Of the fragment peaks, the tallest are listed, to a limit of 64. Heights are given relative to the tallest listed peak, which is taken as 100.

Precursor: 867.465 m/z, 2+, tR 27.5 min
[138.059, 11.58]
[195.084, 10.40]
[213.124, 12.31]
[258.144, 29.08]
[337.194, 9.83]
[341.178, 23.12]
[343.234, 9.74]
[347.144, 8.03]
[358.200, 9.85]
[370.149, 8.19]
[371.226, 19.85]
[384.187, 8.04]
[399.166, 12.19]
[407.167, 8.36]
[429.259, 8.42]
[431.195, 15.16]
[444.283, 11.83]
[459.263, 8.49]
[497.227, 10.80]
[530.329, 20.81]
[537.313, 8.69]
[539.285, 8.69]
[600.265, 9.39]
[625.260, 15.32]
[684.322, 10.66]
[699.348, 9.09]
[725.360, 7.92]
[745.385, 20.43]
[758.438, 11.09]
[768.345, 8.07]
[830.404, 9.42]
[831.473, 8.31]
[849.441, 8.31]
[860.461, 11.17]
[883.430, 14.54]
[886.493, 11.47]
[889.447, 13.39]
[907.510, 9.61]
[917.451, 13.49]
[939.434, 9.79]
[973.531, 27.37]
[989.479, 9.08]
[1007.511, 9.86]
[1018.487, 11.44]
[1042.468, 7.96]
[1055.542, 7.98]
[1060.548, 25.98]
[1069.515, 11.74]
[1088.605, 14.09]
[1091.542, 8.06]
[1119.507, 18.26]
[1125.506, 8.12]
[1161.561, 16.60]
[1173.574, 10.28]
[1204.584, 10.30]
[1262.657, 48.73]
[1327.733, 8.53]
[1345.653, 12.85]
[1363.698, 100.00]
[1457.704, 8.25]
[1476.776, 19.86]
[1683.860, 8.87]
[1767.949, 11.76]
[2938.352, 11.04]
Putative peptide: TGVITTTSSQLDRELI (99%)
Formula: C73H128N20O28; Calculated mass: 1732.9207 Da; Matched intensity: 39%; Cleavages seen: 9 of 15; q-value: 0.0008; From protein: Desmocollin-2 (DSC2, Q02487); Protein's organism: Homo sapiens; Observed mass: 1732.915 Da; Order taken from the database: T1-V3, L11-D12, R13-E14
Peaks accounted for: 1363.698 y12; 1262.657 y11; 258.144 b3; 973.531 y8; 1060.548 y9; 530.329 y4; 745.385 b14(2+); 1476.776 y13; 371.226 b4; 886.493 y7; 758.438 y6; 1204.584 b12; 343.234 a4

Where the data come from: Sampled organism(s): Homo sapiens. Recorded for this sample: run type: fraction series; strain: IHW09052; material: HLA-homozygous B lymphoblastoid cells; medium: RPMI with 15% fetal bovine serum and sodium pyruvate; extract: HLA-DQ-bound peptides (SPVL3 antibody affinity eluate); fraction: RP-HPLC fraction 22. Was there a digestion step? No, the peptides were measured without protease treatment. For these measurements the instrument was TripleTOF 5600.